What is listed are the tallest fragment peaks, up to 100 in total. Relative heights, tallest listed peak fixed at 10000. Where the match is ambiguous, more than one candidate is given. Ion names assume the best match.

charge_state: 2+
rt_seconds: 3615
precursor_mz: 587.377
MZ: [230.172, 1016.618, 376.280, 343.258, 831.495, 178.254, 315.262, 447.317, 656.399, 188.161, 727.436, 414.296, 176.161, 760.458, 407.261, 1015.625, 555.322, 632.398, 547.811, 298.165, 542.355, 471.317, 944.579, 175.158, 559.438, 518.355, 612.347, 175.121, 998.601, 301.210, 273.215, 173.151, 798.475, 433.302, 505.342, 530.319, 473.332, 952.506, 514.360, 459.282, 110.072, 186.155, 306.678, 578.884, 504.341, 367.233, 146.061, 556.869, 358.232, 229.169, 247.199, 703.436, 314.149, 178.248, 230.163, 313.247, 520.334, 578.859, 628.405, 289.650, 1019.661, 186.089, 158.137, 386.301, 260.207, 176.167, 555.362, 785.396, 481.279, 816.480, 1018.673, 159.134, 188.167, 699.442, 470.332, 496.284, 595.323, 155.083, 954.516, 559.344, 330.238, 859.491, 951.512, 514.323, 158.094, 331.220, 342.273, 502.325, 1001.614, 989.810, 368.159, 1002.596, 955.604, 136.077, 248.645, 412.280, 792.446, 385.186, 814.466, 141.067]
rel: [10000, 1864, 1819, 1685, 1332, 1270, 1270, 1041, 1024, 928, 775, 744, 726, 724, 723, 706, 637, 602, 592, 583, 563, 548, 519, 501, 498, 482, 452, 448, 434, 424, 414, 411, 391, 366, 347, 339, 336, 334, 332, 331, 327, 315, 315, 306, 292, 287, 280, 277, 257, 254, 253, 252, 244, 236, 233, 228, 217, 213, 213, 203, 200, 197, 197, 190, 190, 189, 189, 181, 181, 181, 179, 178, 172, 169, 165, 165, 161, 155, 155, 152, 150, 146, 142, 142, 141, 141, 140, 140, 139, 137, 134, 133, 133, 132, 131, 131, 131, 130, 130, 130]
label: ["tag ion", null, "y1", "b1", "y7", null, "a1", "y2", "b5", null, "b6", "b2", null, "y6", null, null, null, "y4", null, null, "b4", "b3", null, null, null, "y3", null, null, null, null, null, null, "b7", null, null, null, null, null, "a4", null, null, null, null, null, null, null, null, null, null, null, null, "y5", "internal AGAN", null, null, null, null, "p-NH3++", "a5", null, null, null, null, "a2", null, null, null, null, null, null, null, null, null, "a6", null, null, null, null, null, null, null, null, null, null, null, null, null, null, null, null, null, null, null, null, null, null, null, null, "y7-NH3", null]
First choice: [TMT6plex]-LAGANAAK[TMT6plex]
Confidence in the match: 99%
Mods: a TMT 6/10/11-plex tag on the N-terminus and a TMT 6/10/11-plex tag on K8
Bond coverage: 7 of 7
From protein: Urocanate reductase (Dhaf_1658, B8FPP0)
Protein positions: 703-710
Order not fixed by the main ion series: none

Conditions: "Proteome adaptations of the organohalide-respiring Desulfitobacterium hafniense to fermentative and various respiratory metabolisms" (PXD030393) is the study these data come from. Sample from Desulfitobacterium hafniense DCB-2. Experimental condition: strain: DCB-2; material: cells; extract: OFF-Gel peptide fraction; fraction: 12. Peptides were produced with trypsin as the protease. Peptides were fragmented with HCD and the spectra were recorded on Orbitrap Fusion Lumos.